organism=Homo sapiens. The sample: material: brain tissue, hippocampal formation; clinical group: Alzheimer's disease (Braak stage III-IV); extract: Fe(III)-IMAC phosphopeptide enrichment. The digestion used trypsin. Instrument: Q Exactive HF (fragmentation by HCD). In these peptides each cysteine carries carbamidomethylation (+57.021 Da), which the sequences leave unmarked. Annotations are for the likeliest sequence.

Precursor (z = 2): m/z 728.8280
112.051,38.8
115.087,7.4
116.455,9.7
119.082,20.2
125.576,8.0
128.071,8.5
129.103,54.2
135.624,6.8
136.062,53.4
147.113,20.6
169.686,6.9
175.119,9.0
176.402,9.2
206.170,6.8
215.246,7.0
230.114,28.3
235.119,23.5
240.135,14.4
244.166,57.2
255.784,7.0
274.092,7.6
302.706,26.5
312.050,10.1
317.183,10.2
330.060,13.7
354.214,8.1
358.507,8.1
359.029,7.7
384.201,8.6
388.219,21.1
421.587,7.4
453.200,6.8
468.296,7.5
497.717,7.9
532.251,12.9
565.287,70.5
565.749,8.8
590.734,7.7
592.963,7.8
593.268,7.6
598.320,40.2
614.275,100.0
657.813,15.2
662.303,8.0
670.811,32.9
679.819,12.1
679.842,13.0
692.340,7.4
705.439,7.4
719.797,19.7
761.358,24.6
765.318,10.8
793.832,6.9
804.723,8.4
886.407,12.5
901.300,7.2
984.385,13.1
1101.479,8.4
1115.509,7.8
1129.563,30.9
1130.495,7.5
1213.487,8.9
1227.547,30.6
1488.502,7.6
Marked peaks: [(147.113, "y1 +K"), (244.166, "y2 +P"), (598.320, "y5 +PEQ"), (765.318, "y6 +S(+79.97)"), (1130.495, "y9 +HEV"), (565.749, "y9²⁺"), (1227.547, "y10 +P"), (614.275, "y10²⁺"), (230.114, "b2 +TQ"), (593.268, "b5 +PHE"), (692.340, "b6 +V"), (1213.487, "b10"), (129.103, "y1-H2O"), (354.214, "y3-H2O"), (1129.563, "y10-H3PO4"), (565.287, "y10-H3PO4²⁺"), (761.358, "b7-H3PO4"), (1115.509, "b10-H3PO4"), (679.842, "precursor-H3PO4²⁺"), (235.119, "int. PH")]
Assignment: TQPHEVS(+79.97)PEQPK (0.99)
PTMs: phosphorylation on S7
Formula: C59H94N17O24P
Calculated mass: 1455.6395 Da
Mass error: +1.3 ppm
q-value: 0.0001
Protein: Protein piccolo (PCLO, Q9Y6V0)
Position in protein: 1436-1447
Protein's organism: Homo sapiens